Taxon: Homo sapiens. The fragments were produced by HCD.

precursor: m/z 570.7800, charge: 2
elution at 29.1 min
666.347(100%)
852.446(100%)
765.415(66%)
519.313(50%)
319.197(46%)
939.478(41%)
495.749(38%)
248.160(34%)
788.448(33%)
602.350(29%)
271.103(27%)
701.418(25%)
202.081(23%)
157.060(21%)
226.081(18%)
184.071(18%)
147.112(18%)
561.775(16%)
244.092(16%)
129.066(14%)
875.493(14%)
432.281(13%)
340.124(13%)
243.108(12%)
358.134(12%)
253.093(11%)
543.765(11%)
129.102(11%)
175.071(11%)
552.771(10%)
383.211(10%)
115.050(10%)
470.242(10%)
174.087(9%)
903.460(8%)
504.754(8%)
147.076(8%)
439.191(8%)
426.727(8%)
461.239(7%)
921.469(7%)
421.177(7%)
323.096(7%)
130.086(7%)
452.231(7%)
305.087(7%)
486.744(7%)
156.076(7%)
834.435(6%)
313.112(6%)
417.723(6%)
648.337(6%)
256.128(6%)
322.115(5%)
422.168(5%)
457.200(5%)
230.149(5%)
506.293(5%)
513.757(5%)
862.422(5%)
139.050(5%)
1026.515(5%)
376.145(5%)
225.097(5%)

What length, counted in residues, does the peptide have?
Number of residues: 12.

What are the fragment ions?
- y1, 147.112
- y2, 248.160
- y3, 319.197
- y4, 432.281
- y5, 519.313
- y6, 666.347
- y7, 765.415
- y7++, 383.211
- y8, 852.446
- y8++, 426.727
- y9, 939.478
- y9++, 470.242
- y10, 1026.515
- y10++, 513.757
- b2, 115.050
- b3, 202.081
- b5, 376.145
- y1-H2O, 129.102
- y1-NH3, 130.086
- y2-H2O, 230.149
- y6-CH4SO, 602.350
- y6-H2O, 648.337
- y7-CH4SO, 701.418
- y8-CH4SO, 788.448
- y8-H2O, 834.435
- y8-H2O++, 417.723
- y9-H2O, 921.469
- y9-H2O++, 461.239
- y10-H2O++, 504.754
- b3-H2O, 184.071
- b4-H2O, 271.103
- b5-H2O, 358.134
- b6-H2O, 457.200
- a3, 174.087
- precursor-H2O++, 561.775
- int(SS-CO), 147.076
- int(SS-H2O), 157.060
- int(SS), 175.071

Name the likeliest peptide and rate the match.
GGSSSVM(+15.99)SLATK
Probability correct: 99%

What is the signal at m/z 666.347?
The peak at m/z 666.347 belongs to y6, i.e. the last 6 residues (MSLATK), charge 1+.

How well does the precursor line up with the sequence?
Calculated m/z 570.7819 implies an error of -3.3 ppm.

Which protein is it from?
HAUS augmin-like complex subunit 7 (HAUS7, Q99871), residues 340 to 351.